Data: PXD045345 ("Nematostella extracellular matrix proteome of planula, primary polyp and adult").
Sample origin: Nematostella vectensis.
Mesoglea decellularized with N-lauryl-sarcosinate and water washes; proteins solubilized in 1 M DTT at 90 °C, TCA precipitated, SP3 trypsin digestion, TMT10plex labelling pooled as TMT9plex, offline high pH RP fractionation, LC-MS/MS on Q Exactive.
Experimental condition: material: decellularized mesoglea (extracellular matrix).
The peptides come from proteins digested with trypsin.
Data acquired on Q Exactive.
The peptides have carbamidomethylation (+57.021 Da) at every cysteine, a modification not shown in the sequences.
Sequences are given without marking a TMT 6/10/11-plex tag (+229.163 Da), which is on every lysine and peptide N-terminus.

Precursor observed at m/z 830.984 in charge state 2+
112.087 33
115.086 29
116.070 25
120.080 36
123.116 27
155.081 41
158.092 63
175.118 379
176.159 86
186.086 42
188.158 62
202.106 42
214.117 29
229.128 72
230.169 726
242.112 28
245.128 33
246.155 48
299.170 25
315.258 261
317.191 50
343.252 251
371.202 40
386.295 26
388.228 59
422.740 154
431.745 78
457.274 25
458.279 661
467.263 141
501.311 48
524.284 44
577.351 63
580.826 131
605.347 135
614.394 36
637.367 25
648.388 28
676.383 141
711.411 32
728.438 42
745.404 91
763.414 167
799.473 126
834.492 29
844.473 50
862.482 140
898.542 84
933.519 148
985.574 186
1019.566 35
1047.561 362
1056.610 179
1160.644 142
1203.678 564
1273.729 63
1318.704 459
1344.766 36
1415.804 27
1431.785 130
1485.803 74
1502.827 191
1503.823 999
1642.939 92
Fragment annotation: y1 = 175.118, y2 = 246.155, y3 = 317.191, y4 = 388.228, y5 = 501.311, y6 = 614.394, y7 = 728.438, y8 = 799.473, y9 = 898.542, y10 = 985.574, y11 = 1056.610, y12 = 1203.678, y13 = 1318.704, b1 = 343.252, b2 = 458.279, b3 = 605.347, b4 = 676.383, b5 = 763.414, b6 = 862.482, b7 = 933.519, b8 = 1047.561, b9 = 1160.644, b10 = 1273.729, b11 = 1344.766, b12 = 1415.804, y1-NH3 = 158.092, y2-NH3 = 229.128, y4-NH3 = 371.202, y7-NH3 = 711.411, b5-H2O = 745.404, b6-H2O = 844.473, a1 = 315.258, a3 = 577.351, a4 = 648.388, a6 = 834.492, a8 = 1019.566, int(AN) = 186.086, int(AAA) = 214.117, int(ANI) = 299.170, imm R-NH3 = 112.087, imm F = 120.080, tag ion = 230.169
Top hit: IDFASVANIIAAAR
Match confidence: firm
Modified residues: only the fixed ones; Calculated mass: 1659.9511 Da; Explained intensity: 71%; Bond coverage: 13 of 13; Species: Nematostella vectensis; Measured neutral mass: 1659.953 Da